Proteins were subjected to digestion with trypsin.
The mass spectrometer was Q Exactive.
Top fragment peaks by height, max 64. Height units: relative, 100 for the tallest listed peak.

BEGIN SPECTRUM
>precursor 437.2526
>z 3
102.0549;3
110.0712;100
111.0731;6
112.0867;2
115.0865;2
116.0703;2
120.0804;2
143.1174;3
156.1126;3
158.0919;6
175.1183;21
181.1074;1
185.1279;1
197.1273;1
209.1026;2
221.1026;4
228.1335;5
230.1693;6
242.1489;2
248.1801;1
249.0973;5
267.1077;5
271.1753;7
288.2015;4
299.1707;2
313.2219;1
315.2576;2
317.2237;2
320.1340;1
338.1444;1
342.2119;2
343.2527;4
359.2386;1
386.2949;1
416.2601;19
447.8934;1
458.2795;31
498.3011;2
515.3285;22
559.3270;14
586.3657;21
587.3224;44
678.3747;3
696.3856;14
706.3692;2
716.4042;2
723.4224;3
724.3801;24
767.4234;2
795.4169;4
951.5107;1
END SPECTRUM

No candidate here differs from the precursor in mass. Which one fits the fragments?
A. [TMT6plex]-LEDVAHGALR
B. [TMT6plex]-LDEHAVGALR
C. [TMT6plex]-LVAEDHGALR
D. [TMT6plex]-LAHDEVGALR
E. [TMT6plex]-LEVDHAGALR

Option B: [TMT6plex]-LDEHAVGALR. Count the b and y ions that match: 8 for A, 13 for B, 6 for C, 8 for D and 6 for E.

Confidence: near certain, 99%
Matched peaks:
- imm(E), 102.0549
- imm(H), 110.0712
- imm(H) isotope, 111.0731
- imm(R-NH3), 112.0867
- y1-NH3, 158.0919
- y1, 175.1183
- int(HA-CO), 181.1074
- int(AL), 185.1279
- int(HA), 209.1026
- int(AVG), 228.1335
- cleaved tag, 230.1693
- int(GAL), 242.1489
- int(EH-H2O), 249.0973
- int(EH), 267.1077
- y2-NH3, 271.1753
- y2, 288.2015
- int(AVGA), 299.1707
- a1, 315.2576
- int(EHA-H2O), 320.1340
- int(EHA), 338.1444
- y3-NH3, 342.2119
- b1, 343.2527
- y3, 359.2386
- y4, 416.2601
- b2, 458.2795
- y5-NH3, 498.3011
- y5, 515.3285
- a3, 559.3270
- y6, 586.3657
- b3, 587.3224
- a4, 696.3856
- b4-H2O, 706.3692
- y7, 723.4224
- b4, 724.3801
- a5, 767.4234
- b5, 795.4169
- b7, 951.5107